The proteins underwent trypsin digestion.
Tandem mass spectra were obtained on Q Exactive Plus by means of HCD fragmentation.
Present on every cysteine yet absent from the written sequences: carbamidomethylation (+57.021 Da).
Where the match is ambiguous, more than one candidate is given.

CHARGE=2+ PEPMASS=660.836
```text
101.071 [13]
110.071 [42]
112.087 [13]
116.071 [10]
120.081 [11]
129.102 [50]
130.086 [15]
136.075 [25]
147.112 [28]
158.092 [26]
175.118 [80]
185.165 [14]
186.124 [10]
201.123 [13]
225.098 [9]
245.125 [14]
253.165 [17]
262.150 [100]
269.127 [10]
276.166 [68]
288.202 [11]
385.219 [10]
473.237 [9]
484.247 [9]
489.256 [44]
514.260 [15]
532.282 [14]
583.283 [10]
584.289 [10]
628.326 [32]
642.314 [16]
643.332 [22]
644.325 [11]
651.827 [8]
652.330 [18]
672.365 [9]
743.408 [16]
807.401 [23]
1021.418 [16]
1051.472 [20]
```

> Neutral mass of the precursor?
1319.657 Da, the result of (m/z minus 1.00728) times 2.

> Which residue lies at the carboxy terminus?
It is arginine (R).

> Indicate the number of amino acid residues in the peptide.
The peptide has 11 residues.

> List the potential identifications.
LRDEFQTANAR
Conf.: firm

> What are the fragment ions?
175.118	y1
532.282	y5
807.401	y7
1051.472	y9
385.219	b3
514.260	b4
158.092	y1-17
253.165	b2-17
651.827	prec-18^2
652.330	prec-17^2
101.071	imm(Q)
112.087	imm(R-17)
120.081	imm(F)

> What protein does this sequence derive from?
Protein GREB1 (GREB1, Q4ZG55), residues 1926 to 1936.